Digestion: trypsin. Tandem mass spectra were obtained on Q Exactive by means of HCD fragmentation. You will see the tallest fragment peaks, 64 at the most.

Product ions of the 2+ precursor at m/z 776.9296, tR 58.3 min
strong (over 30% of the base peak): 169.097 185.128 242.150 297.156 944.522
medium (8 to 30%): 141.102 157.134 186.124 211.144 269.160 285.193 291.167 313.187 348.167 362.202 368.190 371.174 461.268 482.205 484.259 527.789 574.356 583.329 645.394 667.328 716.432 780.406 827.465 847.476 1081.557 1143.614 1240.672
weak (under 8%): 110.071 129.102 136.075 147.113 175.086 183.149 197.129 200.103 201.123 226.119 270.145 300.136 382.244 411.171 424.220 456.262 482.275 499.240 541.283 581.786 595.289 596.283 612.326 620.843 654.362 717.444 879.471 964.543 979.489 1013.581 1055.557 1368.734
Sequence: ALGAPAQPMAAIVAGSK
Posterior probability: 99%
Not ruled out: none close
Molecular formula: C68H117N19O20S
Theoretical neutral mass: 1551.8443 Da
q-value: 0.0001
Precursor neutral mass: 1551.845 Da
Identified fragments: 129.102 y_1-H2O, 141.102 internal AP-CO, 147.113 y_1, 157.134 a_2, 169.097 internal AP, 185.128 b_2, 200.103 internal AQ, 226.119 internal QP, 242.150 b_3, 285.193 a_4, 291.167 y_3, 297.156 internal PAQ, 300.136 internal PMA, 313.187 b_4, 362.202 y_4, 368.190 internal APAQ, 371.174 internal PMAA, 461.268 y_5, 484.259 internal PMAAI, 527.789 y_11-H2O^2, 574.356 y_6, 583.329 internal PMAAIV, 596.283 internal PAQPMA, 612.326 y_13-NH3^2, 620.843 y_13^2, 645.394 y_7, 716.432 y_8, 847.476 y_9, 944.522 y_10, 979.489 b_11, 1055.557 y_11-NH3, 1143.614 y_12, 1240.672 y_13, 1368.734 y_15